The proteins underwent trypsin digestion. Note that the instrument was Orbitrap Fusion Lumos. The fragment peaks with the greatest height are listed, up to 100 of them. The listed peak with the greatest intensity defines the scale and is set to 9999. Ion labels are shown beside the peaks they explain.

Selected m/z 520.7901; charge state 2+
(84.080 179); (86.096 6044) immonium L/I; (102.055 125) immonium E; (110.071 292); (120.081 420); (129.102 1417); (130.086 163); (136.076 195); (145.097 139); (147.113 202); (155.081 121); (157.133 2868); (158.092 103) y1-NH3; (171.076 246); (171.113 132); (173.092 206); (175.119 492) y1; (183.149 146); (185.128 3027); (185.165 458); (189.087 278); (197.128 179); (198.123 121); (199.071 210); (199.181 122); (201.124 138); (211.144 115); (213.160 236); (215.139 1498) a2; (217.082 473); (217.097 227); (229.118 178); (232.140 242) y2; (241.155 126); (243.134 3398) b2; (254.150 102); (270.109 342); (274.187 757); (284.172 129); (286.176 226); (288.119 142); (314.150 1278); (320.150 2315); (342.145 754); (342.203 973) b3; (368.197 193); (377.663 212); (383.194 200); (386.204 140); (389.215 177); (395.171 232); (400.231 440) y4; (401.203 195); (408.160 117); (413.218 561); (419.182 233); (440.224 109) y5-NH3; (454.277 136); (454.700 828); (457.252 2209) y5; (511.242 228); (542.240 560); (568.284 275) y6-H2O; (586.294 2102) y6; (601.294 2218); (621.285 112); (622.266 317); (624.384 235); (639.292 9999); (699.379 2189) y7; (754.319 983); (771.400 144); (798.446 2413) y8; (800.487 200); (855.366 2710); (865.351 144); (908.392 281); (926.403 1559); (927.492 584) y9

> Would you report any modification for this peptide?
No reportable modification.

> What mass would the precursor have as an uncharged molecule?
In daltons, 1039.566, from (m/z − 1.00728) × 2.

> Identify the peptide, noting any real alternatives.
IEVLEGPAGR
How sure: very high
Alternatives: n/a